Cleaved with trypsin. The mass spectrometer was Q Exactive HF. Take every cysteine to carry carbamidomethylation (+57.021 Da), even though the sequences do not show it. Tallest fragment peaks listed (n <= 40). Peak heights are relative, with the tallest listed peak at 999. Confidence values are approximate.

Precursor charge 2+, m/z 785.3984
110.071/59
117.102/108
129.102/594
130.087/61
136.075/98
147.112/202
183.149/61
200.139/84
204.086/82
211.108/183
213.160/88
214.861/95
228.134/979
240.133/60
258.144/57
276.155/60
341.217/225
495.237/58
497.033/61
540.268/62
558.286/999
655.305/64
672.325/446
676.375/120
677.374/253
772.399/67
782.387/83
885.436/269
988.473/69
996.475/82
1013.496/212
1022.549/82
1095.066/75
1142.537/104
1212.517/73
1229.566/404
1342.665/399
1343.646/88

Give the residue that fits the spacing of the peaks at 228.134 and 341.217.
The gap amounts to 113.083; the matching residue is leucine or isoleucine (L/I) at residue mass 113.084.

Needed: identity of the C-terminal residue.
Lysine, symbol K.

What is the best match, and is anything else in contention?
VQLSEQNVNPGQEK
Est. probability: 99%

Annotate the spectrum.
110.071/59 [none]
117.102/108 [none]
129.102/594 [y1-H2O+]
130.087/61 [y1-NH3+]
136.075/98 [none]
147.112/202 [y1+]
183.149/61 [none]
200.139/84 [a2+]
204.086/82 [none]
211.108/183 [b2-NH3+]
213.160/88 [none]
214.861/95 [none]
228.134/979 [b2+]
240.133/60 [none]
258.144/57 [y2-H2O+]
276.155/60 [y2+]
341.217/225 [b3+]
495.237/58 [none]
497.033/61 [none]
540.268/62 [b5-NH3+]
558.286/999 [y5+]
655.305/64 [y6-NH3+]
672.325/446 [y6+]
676.375/120 [none]
677.374/253 [none]
772.399/67 [none]
782.387/83 [none]
885.436/269 [y8+]
988.473/69 [none]
996.475/82 [y9-NH3+]
1013.496/212 [y9+]
1022.549/82 [none]
1095.066/75 [none]
1142.537/104 [y10+]
1212.517/73 [none]
1229.566/404 [y11+]
1342.665/399 [y12+]
1343.646/88 [none]